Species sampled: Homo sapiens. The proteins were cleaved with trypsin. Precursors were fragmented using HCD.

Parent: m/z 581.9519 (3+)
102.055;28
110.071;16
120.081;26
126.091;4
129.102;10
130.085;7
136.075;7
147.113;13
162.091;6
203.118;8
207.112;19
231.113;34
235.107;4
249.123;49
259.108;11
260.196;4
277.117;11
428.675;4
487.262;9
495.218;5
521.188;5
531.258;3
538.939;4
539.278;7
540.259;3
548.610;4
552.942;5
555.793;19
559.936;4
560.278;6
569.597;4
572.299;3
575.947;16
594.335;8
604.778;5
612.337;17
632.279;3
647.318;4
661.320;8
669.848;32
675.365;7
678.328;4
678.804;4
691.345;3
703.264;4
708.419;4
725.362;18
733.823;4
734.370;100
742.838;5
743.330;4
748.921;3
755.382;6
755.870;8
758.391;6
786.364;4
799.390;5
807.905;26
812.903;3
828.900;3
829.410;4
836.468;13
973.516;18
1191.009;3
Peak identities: 734.370 y11++; 249.123 a2; 669.848 y10++; 102.055 a1; 120.081 immonium F; 807.905 y12++; 555.793 y8++; 725.362 y11-H2O++; 973.516 y7; 612.337 y9++; 110.071 immonium H; 575.947 p-H2O+++; 836.468 y6; 147.113 y1; 259.108 b2-H2O; 277.117 b2; 129.102 y1-H2O; 487.262 y7++; 539.278 y12+++ iso1; 136.075 immonium Y; 130.085 y1-NH3; 495.218 int EDIH; 742.838 b11++; 799.390 y12-NH3++; 521.188 b4; 678.804 b10++; 733.823 b11-H2O++; 538.939 y12+++; 260.196 y2
Sequence: [Acetyl]-SFEDIHHYREQIK
How sure: very strong, 99%
Modified residues: acetylation on the N-terminus; Monoisotopic mass: 1742.8376 Da; Precursor mass error: -2.2 ppm; Share of listed intensity explained: 70%; Protein: GTPase KRas (KRAS, P01116); Organism: Homo sapiens; Observed mass: 1742.834 Da; Order not shown by the fragments: Y8-E10